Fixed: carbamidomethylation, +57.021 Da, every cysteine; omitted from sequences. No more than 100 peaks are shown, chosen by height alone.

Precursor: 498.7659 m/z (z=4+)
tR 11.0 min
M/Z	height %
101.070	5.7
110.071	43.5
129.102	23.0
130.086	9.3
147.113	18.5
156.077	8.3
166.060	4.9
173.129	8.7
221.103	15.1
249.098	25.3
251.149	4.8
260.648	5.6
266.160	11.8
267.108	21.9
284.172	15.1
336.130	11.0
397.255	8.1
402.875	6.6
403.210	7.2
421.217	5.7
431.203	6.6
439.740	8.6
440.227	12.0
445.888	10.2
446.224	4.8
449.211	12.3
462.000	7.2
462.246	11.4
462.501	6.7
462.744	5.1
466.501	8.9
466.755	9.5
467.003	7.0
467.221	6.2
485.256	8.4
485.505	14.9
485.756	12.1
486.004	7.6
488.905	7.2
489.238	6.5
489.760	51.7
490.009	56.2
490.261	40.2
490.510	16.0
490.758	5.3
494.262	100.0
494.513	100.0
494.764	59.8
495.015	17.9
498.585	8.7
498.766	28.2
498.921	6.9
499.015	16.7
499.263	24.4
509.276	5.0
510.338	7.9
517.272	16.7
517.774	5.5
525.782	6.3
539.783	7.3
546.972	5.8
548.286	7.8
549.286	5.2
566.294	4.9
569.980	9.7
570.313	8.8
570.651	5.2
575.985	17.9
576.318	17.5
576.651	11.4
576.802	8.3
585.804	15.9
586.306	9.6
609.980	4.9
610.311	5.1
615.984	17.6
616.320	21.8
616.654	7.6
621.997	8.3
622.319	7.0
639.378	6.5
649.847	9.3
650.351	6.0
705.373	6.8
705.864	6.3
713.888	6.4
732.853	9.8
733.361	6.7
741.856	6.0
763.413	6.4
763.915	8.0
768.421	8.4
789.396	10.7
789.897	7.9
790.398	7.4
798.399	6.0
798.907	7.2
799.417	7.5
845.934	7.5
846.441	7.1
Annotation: 147.113 = y1 | 284.172 = y2 | 397.255 = y3 | 510.338 = y4 | 639.378 = y5 | 768.421 = y6 | 517.272 = y8 2+ | 585.804 = y9 2+ | 649.847 = y10 2+ | 713.888 = y11 2+ | 763.413 = y12 2+ | 509.276 = y12 3+ | 546.972 = y13 3+ | 575.985 = y14 3+ | 466.501 = y15 4+ | 267.108 = b2 | 467.221 = b4 | 566.294 = b5 | 741.856 = b12 2+ | 798.399 = b13 2+ | 615.984 = b15 3+ | 129.102 = y1-H2O | 130.086 = y1-NH3 | 266.160 = y2-H2O | 439.740 = y7-H2O 2+ | 440.227 = y7-NH3 2+ | 576.802 = y9-H2O 2+ | 705.373 = y11-NH3 2+ | 249.098 = b2-H2O | 336.130 = b3-H2O | 449.211 = b4-H2O | 548.286 = b5-H2O | 403.210 = b7-NH3 2+ | 539.783 = b9-H2O 2+ | 732.853 = b12-H2O 2+ | 789.396 = b13-H2O 2+ | 845.934 = b14-H2O 2+ | 494.262 = p-H2O 4+ | 494.513 = p-NH3 4+ | 498.766 = p 4+ | 251.149 = internal IH | 485.256 = internal EEII | 101.070 = Imm-Q | 110.071 = Imm-H | 466.755 = y15 4+ 13C | 467.003 = y15 4+ 13C2 | 494.764 = p-NH3 4+ 13C | 495.015 = p-NH3 4+ 13C2 | 499.015 = p 4+ 13C | 499.263 = p 4+ 13C2 | 517.774 = y8 2+ 13C | 549.286 = b5-H2O 13C | 576.318 = y14 3+ 13C | 576.651 = y14 3+ 13C2 | 586.306 = y9 2+ 13C | 616.320 = b15 3+ 13C | 616.654 = b15 3+ 13C2 | 650.351 = y10 2+ 13C | 705.864 = y11-NH3 2+ 13C | 733.361 = b12-H2O 2+ 13C | 763.915 = y12 2+ 13C | 789.897 = b13-H2O 2+ 13C | 790.398 = b13-H2O 2+ 13C2 | 798.907 = b13 2+ 13C | 799.417 = b13 2+ 13C2 | 846.441 = b14-H2O 2+ 13C
Call: EHSIVQKHHQEEIIHK (99%)
Calculated monoisotopic mass: 1991.0337 Da
Intensity explained: 71%
Backbone bonds with an ion: 14 of 15
Neutral mass: 1991.034 Da
Stretches of unproven order: H9-Q10

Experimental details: Sample details: run type: standard; material: synthetic tryptic peptide pool. The peptide ions were fragmented by HCD; the mass spectrometer was Orbitrap Fusion ETD. Origin: chemical peptide synthesis.